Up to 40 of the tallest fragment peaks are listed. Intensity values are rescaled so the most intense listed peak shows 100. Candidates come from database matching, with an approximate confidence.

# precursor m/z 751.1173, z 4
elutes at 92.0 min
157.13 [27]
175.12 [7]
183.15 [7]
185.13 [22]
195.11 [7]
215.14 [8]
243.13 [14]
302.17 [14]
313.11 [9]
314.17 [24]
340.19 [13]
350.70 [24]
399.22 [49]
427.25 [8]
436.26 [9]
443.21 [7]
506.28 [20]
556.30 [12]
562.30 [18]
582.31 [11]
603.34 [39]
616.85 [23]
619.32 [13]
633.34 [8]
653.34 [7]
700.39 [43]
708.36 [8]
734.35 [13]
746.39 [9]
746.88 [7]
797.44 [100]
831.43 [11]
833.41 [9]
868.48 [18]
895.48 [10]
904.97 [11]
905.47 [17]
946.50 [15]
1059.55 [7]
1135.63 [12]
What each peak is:
175.12: y1
506.28: y4
603.34: y5
302.17: y5 2+
700.39: y6
350.70: y6 2+
797.44: y7
399.22: y7 2+
868.48: y8
1135.63: y11
616.85: y12 2+
185.13: b2
314.17: b3
427.25: b4
556.30: b5
895.48: b8
157.13: a2
195.11: internal PP
215.14: internal LE-CO
243.13: internal LE
340.19: internal LEP
436.26: internal PPGLA
582.31: internal PLELE
Candidate: ALELEPLELEGS(+79.97)LAGS(+79.97)PPGLAPPPPPHR
Certainty: 0.99
PTMs: phosphorylation on S12 and phosphorylation on S16
Theoretical neutral mass: 3000.4399 Da
Precursor error: +0.1 ppm
Matched intensity: 74%
Cleavages seen: 13 of 27
Taxon: Mus musculus
Residues whose order the peaks leave open: A1-L2, P6-E8, L9-S16, P18-L20, P25-H27

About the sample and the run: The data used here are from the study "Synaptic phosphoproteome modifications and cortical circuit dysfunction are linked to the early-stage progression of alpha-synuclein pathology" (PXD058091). The biological material was derived from Mus musculus. The sample: strain: C57; material: sensorimotor cortex homogenate; treatment: alpha-synuclein preformed fibrils; time: 3 months post-injection; extract: phosphopeptide enrichment (PolyMAC). Enzyme used for proteolysis: trypsin. Instrument = Orbitrap Fusion Lumos; fragmentation = HCD.